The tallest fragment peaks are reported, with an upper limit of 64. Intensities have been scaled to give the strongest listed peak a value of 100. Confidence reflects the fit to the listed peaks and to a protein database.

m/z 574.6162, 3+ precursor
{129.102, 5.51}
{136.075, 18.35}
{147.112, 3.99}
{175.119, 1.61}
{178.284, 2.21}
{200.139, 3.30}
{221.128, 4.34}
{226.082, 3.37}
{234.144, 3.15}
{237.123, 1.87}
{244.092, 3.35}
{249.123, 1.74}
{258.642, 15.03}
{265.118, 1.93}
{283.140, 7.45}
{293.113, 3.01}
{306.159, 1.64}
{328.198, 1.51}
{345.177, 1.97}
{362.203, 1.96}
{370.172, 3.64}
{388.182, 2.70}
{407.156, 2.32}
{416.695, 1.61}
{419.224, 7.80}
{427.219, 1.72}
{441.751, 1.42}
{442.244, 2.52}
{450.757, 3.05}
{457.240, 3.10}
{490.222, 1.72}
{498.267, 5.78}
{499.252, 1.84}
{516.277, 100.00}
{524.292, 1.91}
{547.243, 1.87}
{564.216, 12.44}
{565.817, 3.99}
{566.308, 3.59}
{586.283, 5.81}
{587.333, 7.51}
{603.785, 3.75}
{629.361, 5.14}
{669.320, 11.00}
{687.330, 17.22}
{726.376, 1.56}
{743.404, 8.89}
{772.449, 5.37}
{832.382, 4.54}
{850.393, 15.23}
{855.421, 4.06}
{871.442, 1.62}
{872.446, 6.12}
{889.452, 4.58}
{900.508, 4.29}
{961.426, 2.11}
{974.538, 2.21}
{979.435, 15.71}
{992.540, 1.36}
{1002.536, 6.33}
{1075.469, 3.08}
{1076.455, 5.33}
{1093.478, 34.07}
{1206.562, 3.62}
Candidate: KQAEETYENIPGQSK (confidence 99%)
Modifications: none | Calculated monoisotopic mass: 1720.8268 Da | Precursor error: -0.0 ppm | Explained intensity: 81% | Bonds covered: 12 of 14 | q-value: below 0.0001 | Protein match: Importin-5 (IPO5, O00410) | Residues: 27-41 | Order not shown by the fragments: K1-A3
Annotated peaks: 129.102 is y1-H2O, 136.075 is Y immonium, 147.112 is y1, 226.082 is internal EN-H2O, 234.144 is y2, 237.123 is internal TY-CO, 244.092 is internal EN, 258.642 is y5++, 265.118 is internal TY, 283.140 is internal PGQ, 293.113 is internal YE, 328.198 is b3, 345.177 is y3-NH3, 362.203 is y3, 370.172 is internal PGQS, 407.156 is internal YEN, 416.695 is b7-H2O++, 419.224 is y4, 457.240 is b4, 490.222 is b8++, 498.267 is y5-H2O, 499.252 is y5-NH3, 516.277 is y5, 547.243 is b9++, 586.283 is b5, 603.785 is b10++, 629.361 is y6, 669.320 is b6-H2O, 687.330 is b6, 726.376 is y7-NH3, 743.404 is y7, 832.382 is b7-H2O, 850.393 is b7, 855.421 is y8-NH3, 872.446 is y8, 961.426 is b8-H2O, 979.435 is b8, 1075.469 is b9-H2O, 1076.455 is b9-NH3, 1093.478 is b9, 1206.562 is b10

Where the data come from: The biological source of the sample is Homo sapiens. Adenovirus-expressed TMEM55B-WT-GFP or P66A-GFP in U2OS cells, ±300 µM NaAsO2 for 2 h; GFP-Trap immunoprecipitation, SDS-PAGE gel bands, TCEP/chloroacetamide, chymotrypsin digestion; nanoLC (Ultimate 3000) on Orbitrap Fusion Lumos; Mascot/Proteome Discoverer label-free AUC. The sample: strain: U2OS; material: cells; genotype: overexpression of TMEM55B-GFP; extract: GFP immunoprecipitation, gel bands. The fragmentation method was HCD, and the measurements were made on Orbitrap Fusion Lumos.